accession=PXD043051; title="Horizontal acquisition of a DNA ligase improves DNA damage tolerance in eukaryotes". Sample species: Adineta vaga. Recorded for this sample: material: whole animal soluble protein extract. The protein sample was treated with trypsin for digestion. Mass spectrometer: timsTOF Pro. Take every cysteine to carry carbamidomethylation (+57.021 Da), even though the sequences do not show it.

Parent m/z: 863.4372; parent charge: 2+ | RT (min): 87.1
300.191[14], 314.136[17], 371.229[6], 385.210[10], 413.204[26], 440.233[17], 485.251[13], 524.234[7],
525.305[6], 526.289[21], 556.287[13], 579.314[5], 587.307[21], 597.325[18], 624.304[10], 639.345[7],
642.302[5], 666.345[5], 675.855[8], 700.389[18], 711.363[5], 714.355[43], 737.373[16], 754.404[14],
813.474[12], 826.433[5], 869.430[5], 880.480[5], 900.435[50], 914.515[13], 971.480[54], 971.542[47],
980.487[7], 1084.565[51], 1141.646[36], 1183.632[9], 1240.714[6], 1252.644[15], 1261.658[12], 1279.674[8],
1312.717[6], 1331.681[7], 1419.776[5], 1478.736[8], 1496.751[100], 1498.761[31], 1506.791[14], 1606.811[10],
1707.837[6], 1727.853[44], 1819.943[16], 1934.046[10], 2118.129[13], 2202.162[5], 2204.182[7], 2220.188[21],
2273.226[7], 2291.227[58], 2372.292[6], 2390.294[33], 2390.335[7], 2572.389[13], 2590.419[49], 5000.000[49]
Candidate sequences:
1) TQPTDVLAWSAAYFR (prob. 99%)
Mods: none | Monoisotopic mass: 1724.8522 Da | Backbone bonds with an ion: 8 of 14 | Precursor neutral mass: 1724.860 Da | Residues whose order the peaks leave open: T1-Q2, P3-D5, S10-A11, Y13-R15
Peak labels: 314.136 [internal PTD]; 413.204 [internal PTDV]; 485.251 [y3]; 526.289 [internal PTDVL]; 556.287 [y4]; 597.325 [internal PTDVLA]; 624.304 [b6-H2O]; 642.302 [b6]; 714.355 [y6]; 737.373 [b7-H2O]; 826.433 [b8]; 900.435 [y7]; 971.480 [y8]; 1084.565 [y9]; 1183.632 [y10]; 1478.736 [y13-H2O]; 1496.751 [y13]; 1606.811 [y14-H2O]